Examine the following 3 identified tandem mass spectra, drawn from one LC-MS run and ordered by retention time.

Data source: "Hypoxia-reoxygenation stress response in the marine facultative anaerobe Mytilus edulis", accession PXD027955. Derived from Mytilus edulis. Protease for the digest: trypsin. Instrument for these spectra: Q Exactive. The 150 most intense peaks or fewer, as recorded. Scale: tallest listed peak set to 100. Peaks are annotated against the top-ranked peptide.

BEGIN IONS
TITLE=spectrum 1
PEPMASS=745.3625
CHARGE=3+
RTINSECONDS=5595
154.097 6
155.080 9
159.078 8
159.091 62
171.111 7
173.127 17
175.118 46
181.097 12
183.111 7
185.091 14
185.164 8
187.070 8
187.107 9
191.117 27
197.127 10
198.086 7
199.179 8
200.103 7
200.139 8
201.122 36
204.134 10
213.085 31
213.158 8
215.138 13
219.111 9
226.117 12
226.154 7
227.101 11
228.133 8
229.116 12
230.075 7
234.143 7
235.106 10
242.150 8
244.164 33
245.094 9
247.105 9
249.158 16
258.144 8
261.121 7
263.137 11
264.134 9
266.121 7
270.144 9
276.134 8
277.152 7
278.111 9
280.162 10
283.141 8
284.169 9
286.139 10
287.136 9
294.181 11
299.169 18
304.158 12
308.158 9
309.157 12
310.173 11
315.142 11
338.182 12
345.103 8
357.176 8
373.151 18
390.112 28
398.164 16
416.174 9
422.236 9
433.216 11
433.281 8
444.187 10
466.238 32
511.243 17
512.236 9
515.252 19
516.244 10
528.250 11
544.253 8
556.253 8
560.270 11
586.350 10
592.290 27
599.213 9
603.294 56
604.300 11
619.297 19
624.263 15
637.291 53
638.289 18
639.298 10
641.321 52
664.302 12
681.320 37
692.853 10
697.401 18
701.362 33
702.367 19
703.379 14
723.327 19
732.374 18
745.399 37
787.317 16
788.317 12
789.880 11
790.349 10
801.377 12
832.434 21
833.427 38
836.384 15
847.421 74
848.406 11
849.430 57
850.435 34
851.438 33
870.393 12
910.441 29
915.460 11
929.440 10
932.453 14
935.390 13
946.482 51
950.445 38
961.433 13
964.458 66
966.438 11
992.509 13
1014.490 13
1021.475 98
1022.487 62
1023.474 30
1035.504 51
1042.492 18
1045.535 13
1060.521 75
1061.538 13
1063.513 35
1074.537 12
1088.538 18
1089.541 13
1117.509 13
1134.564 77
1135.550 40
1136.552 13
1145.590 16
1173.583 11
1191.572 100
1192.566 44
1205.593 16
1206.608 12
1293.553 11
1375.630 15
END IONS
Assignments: 175.12 is y1 +R; 338.18 is y2 +Y; 466.24 is y3 +Q; 603.29 is y4 +H; 849.43 is y6 +FV; 964.46 is y7 +D; 1021.48 is y8 +G; 511.24 is y8(2+); 1134.56 is y9 +L; 1205.59 is y10 +A; 226.12 is b2 +QP; 308.16 is b3-17; 637.29 is b6-18; 242.15 is internal-ALG; 286.14 is internal-LGD; 357.18 is internal-ALGD; 373.15 is internal-QPM[+15.9949]; 444.19 is internal-PM[+15.9949]QA; 528.25 is internal-VHQY; 604.30 is y4 13C; 638.29 is b6-18 13C; 639.30 is b6-18 13C2; 850.44 is y6 13C; 851.44 is y6 13C2; 1022.49 is y8 13C
Candidate peptides:
1) QPVSDQPM[+15.9949]QALGDFVHQYR isolated at M+2 [85%]
2) another sequence or form [15%]
Backbone bonds with an ion: 10 of 18
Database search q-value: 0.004
Residues the ladder does not order: Q1-P2, V3-Q9, F14-V15

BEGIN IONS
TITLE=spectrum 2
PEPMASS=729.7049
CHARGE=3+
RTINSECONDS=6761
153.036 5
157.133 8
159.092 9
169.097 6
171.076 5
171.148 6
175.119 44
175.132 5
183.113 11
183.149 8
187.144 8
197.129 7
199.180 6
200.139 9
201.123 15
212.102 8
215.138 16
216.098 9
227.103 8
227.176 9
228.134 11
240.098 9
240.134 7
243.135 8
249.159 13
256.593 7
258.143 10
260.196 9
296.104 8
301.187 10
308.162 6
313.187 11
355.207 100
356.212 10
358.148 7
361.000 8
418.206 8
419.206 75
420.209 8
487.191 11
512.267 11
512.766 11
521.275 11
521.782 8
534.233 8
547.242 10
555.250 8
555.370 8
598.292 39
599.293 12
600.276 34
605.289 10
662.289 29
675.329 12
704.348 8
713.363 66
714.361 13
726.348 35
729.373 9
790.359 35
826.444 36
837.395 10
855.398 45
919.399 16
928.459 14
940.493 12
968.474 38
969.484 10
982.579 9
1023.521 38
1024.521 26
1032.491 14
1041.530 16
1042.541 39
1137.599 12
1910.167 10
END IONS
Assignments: 175.12 is y1 +R; 419.21 is y3 +PM[+15.9949]; 534.23 is y4 +D; 662.29 is y6 +GA; 790.36 is y7 +Q; 919.40 is y8 +E; 1032.49 is y9 +L; 358.15 is b3 +YGH; 487.19 is b4 +E; 600.28 is b5 +L; 713.36 is b6 +L; 826.44 is b7 +I; 940.49 is b8 +N; 1041.53 is b9 +T; 521.28 is b9(2+); 355.21 is y3-64; 598.29 is y6-64; 726.35 is y7-64; 855.40 is y8-64; 968.47 is y9-64; 1023.52 is b9-18; 512.27 is b9-18(2+); 512.77 is b9-17(2+); 1137.60 is b10-17; 729.37 is precursor(3+); 187.14 is internal-TL-28; 197.13 is internal-TL-18; 199.18 is internal-LL-28; 200.14 is internal-IN-28; 215.14 is internal-TL; 216.10 is internal-NT; 227.18 is internal-LL; 228.13 is internal-IN; 243.14 is internal-EL; 356.21 is y3-64 13C; 420.21 is y3 13C; 599.29 is y6-64 13C; 714.36 is b6 13C; 969.48 is y9-64 13C; 1024.52 is b9-18 13C; 1042.54 is b9 13C
Candidate peptides:
1) YGHELLINTLLEQGADPM[+15.9949]R isolated at M+1 [98%]
Backbone bonds with an ion: 14 of 18
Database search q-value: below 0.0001
Protein: ANKRD28 (MEDL_63592, A0A8S3V2N4)
Residues the ladder does not order: Y1-H3, G14-A15, P17-M18

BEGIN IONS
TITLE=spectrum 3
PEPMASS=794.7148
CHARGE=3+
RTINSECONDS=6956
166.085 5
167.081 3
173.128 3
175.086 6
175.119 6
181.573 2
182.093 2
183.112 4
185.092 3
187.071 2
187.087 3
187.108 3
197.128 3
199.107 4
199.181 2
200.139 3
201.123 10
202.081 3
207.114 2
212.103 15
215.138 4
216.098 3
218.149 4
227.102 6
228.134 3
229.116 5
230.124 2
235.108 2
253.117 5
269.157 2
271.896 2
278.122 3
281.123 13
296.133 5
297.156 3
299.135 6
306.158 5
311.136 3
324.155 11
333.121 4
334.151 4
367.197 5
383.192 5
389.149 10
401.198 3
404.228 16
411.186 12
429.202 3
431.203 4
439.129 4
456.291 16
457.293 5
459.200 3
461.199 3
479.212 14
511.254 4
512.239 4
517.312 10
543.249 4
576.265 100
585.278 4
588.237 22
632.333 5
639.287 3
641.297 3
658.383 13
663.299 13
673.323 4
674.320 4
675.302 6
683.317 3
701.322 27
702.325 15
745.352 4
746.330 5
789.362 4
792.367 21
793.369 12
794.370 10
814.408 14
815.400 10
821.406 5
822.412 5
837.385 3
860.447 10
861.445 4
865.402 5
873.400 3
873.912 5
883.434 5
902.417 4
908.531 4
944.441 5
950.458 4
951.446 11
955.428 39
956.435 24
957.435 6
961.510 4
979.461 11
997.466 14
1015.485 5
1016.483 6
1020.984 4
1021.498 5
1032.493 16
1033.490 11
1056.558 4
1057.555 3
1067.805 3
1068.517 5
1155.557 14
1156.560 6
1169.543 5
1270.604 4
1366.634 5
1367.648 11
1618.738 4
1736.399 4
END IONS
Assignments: 218.15 is y2 +AK; 404.23 is y3 +W; 517.31 is y4 +L; 632.33 is y5 +D; 792.37 is y6 +C[+57.0215]; 955.43 is y7 +Y; 1068.52 is y8 +L; 1155.56 is y9 +S; 1366.63 is y11 +PN; 296.13 is b3 +GTH; 459.20 is b4 +Y; 588.24 is b5 +E; 701.32 is b6 +L; 814.41 is b7 +L; 1015.49 is b9 +SN; 200.14 is y2-18; 201.12 is y2-17; 675.30 is y11-17(2+); 278.12 is b3-18; 683.32 is b6-18; 883.43 is b8-18; 997.47 is b9-18; 431.20 is a4; 281.12 is internal-SNP-18; 299.14 is internal-SNP; 389.15 is internal-C[+57.0215]DL; 439.13 is internal-YC[+57.0215]D; 702.33 is b6 13C; 793.37 is y6 13C; 794.37 is y6 13C2; 956.44 is y7 13C; 957.44 is y7 13C2; 1016.48 is b9 13C; 1156.56 is y9 13C; 1367.65 is y11 13C
Candidate peptides:
1) GTHYELLSNPNSLYC[+57.0215]DLWAK isolated at M+1 [99%]
Backbone bonds with an ion: 14 of 19
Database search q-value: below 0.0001
Residues the ladder does not order: G1-H3, S8-N9, P10-N11, A19-K20